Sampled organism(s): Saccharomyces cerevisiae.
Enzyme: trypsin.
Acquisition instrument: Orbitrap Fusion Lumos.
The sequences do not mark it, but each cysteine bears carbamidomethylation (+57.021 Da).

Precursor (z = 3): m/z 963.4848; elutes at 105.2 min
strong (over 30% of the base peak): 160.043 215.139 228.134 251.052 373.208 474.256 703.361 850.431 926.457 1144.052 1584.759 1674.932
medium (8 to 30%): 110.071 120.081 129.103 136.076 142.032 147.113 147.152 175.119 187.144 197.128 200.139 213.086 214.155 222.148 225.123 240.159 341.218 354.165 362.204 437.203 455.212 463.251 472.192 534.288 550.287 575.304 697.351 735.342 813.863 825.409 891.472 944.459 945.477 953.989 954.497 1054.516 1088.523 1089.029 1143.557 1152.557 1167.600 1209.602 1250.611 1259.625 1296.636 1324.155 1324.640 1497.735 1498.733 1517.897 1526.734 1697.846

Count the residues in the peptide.
Residues: 25.

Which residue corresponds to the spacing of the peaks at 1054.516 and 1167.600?
The separation is 113.084, consistent with leucine or isoleucine (L/I) at residue mass 113.084.

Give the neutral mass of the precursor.
The calculation (m/z − 1.00728) × 3 returns 2887.433 Da.

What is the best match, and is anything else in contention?
QIETIQADLNHVTEELQTQYATSQK
How sure: 0.99
Next best: none

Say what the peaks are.
y8: 926.457
y20-NH3++: 1144.052
y13: 1526.734
y6: 697.351
y10: 1167.600
y19++ 13C: 1089.029
y9: 1054.516
b4-NH3: 455.212
y20++: 1152.557
y10-H2O++: 575.304
y5: 534.288
y1: 147.113
a2: 214.155
y3: 362.204
y23++: 1324.155
y19++: 1088.523
y7: 825.409
b2-NH3: 225.123
immonium Y: 136.076
y1-H2O: 129.103
immonium H: 110.071
y22++: 1259.625
y4: 463.251
y22-H2O++: 1250.611
y20-H2O++: 1143.557
b3-NH3: 354.165
y11: 1296.636

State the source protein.
Structural maintenance of chromosomes protein 2 (SMC2, P38989), residues 689 to 713.

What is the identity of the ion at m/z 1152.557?
The annotation at m/z 1152.557 is y20++, which stands for the last 20 residues (QADLNHVTEELQTQYATSQK), charge 2+.

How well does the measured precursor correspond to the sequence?
+4.4 ppm, based on a calculated m/z of 963.4806.